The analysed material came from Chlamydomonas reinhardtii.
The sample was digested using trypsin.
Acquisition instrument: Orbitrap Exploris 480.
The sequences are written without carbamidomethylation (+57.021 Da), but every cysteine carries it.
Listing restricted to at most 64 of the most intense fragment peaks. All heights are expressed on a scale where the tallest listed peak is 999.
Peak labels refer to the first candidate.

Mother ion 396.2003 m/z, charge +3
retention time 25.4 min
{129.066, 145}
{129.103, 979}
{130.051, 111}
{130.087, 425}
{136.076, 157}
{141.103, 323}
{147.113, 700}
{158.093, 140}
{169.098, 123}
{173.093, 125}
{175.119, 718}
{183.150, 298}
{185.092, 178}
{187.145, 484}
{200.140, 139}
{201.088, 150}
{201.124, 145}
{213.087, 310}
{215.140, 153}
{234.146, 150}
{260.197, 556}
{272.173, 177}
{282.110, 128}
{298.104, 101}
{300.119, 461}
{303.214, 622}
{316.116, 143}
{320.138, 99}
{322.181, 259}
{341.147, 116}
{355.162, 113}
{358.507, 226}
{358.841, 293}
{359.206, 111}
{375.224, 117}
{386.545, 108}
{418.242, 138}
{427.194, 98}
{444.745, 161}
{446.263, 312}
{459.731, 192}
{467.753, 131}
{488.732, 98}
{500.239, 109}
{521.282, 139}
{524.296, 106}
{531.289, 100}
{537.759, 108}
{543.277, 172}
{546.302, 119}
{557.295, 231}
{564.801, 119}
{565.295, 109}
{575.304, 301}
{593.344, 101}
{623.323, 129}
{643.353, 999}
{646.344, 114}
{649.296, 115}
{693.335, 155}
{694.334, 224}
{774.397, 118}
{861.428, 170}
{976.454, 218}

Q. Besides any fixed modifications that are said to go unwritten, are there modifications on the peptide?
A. No, there is none to report.

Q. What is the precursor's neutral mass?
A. Neutral mass: 1185.579 Da; formula: (m/z − 1.00728) × 3.

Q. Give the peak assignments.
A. 158.093 is y1-NH3, 175.119 is y1, 183.150 is a2, 282.110 is internal PDS-H2O, 300.119 is internal PDS, 303.214 is y2, 322.181 is y5++, 341.147 is internal PQD, 358.507 is y9+++, 358.841 is y9+++ 13C, 418.242 is y3, 488.732 is y8++, 546.302 is y4, 643.353 is y5, 774.397 is y6, 861.428 is y7, 976.454 is y8

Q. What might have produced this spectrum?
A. IPDSMPQDKR (near certain)